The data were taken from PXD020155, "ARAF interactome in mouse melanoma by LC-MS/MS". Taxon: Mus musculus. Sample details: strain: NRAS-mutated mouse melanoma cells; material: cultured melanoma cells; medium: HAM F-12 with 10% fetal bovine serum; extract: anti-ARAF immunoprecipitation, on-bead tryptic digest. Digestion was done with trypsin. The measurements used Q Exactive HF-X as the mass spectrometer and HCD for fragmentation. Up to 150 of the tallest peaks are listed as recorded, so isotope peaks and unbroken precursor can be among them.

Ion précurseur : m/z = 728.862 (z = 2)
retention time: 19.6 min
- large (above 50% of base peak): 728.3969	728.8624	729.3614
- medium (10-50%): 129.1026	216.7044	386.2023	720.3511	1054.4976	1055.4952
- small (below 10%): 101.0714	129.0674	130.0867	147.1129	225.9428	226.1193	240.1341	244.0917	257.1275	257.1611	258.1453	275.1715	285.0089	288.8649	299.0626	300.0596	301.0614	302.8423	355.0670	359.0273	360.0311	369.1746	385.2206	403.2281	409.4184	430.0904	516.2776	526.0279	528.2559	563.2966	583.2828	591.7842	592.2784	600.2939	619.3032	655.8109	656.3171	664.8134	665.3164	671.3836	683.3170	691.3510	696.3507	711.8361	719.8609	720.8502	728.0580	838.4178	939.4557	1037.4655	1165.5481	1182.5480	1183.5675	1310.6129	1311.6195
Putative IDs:
1. KYRDQFTDQQK (confident)
Modified residues: none
Molecular formula: C63H97N19O21
Monoisotopic mass: 1455.7106 Da
Share of listed intensity explained: 72%
Backbone bonds with an ion: 9 of 10
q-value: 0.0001
Protein match: Unconventional myosin-Ib (Myo1b, P46735)
Neutral mass: 1455.709 Da
Assigned peaks: precursor²⁺ at 728.8624, precursor²⁺ 13C at 729.3614, b8 at 1054.4976, y1-H2O at 129.1026, precursor-NH3²⁺ at 720.3511, b8 13C at 1055.4952, y3-NH3 at 386.2023, b9 at 1182.5480, precursor-H2O²⁺ at 719.8609, b10²⁺ at 655.8109, precursor-NH3²⁺ 13C at 720.8502, b10²⁺ 13C at 656.3171, y2-NH3 at 258.1453, y3 at 403.2281, y10²⁺ at 664.8134, y1 at 147.1129, b4 at 563.2966, y2 at 275.1715, b9²⁺ at 591.7842, y3-H2O at 385.2206, y2-H2O at 257.1611, b10 13C at 1311.6195, b6 at 838.4178, b7 at 939.4557, b10 at 1310.6129, y5 at 619.3032, int. DQ at 244.0917, y9 at 1165.5481, b5 at 691.3510, y9²⁺ at 583.2828, y10²⁺ 13C at 665.3164, y1-NH3 at 130.0867, b8-NH3 at 1037.4655, Q immonium at 101.0714